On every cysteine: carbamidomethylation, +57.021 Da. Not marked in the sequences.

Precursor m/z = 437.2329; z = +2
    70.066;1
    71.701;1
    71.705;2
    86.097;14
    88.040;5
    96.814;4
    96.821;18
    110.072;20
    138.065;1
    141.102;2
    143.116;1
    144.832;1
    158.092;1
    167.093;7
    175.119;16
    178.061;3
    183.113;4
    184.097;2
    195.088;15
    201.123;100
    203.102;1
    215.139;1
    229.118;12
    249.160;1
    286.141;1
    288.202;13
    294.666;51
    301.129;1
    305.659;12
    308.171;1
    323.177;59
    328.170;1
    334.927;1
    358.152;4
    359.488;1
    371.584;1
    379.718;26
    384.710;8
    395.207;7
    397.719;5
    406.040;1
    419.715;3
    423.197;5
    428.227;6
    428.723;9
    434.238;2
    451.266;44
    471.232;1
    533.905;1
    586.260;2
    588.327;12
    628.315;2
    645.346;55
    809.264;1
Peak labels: y1 (175.12), y2 (288.20), y3 (451.27), y4 (588.33), y4 2+ (294.67), y5 (645.35), y5 2+ (323.18), y6 2+ (379.72), b2 (229.12), b3 (286.14), b4 (423.20), b5 (586.26), y1-NH3 (158.09), y3-NH3 (434.24), y5-NH3 (628.32), a1 (88.04), a2 (201.12), p-H2O 2+ (428.23), p-NH3 2+ (428.72), internal GH-CO (167.09), internal GH (195.09), internal HY (301.13), internal LGH (308.17), internal GHY (358.15), internal LGHY (471.23), Imm-L/I (86.10), Imm-H (110.07)
Leading candidate: DLGHYLR
Certainty: very strong
Explained intensity: 85%
Bonds covered: 6 of 6
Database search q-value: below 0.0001
Precursor neutral mass: 872.451 Da
Stretches of unproven order: none

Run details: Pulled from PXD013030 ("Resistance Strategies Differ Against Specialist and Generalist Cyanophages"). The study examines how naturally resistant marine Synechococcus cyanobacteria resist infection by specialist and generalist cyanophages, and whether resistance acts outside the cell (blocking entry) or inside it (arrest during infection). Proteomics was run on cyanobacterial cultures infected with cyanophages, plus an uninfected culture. Conditions of this sample: organism: Synechococcus; treatment: uninfected. Protein digestion was performed with trypsin. These are HCD spectra acquired on Q Exactive.